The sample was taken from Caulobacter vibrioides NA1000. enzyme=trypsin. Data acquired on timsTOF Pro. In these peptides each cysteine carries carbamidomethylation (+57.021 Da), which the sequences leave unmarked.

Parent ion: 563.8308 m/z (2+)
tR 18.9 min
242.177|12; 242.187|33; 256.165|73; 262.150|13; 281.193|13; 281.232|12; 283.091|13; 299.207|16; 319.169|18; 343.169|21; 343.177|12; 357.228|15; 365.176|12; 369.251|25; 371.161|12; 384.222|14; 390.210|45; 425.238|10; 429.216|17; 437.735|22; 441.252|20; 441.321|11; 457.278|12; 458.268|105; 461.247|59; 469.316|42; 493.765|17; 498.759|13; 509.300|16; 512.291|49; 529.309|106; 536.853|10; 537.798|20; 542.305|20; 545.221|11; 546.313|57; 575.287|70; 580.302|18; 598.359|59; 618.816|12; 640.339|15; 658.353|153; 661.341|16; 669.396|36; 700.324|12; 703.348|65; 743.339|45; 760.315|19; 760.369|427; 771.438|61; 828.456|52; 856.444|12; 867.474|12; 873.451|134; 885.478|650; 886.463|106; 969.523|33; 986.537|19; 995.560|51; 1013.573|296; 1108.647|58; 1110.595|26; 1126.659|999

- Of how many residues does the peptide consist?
  Peptide length = 11 residues.

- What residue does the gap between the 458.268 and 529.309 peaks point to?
  Difference 71.041, in line with alanine (A) (residue mass 71.037).

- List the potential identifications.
  LKGGLEAPVSR
Reliability: 0.99

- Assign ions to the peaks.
  1126.659 is precursor; 885.478 is y9; 1013.573 is y10; 658.353 is y6; 529.309 is y5; 458.268 is y4; 771.438 is y7; 598.359 is b6; 828.456 is y8; 995.560 is y10-H2O; 512.291 is y5-NH3; 469.316 is b5; 669.396 is b7; 242.187 is b2; 441.252 is y4-NH3; 299.207 is b3; 640.339 is y6-H2O; 262.150 is y2; 281.193 is b3-H2O; 867.474 is y9-H2O; 441.321 is a5
Probably mixed in: AALIGQNAASGR (2+), giving 256.165 is b3; 369.251 is b4; 390.210 is y4; 461.247 is y5; 575.287 is y6; 703.348 is y7; 760.369 is y8; 873.451 is y9; 986.537 is y10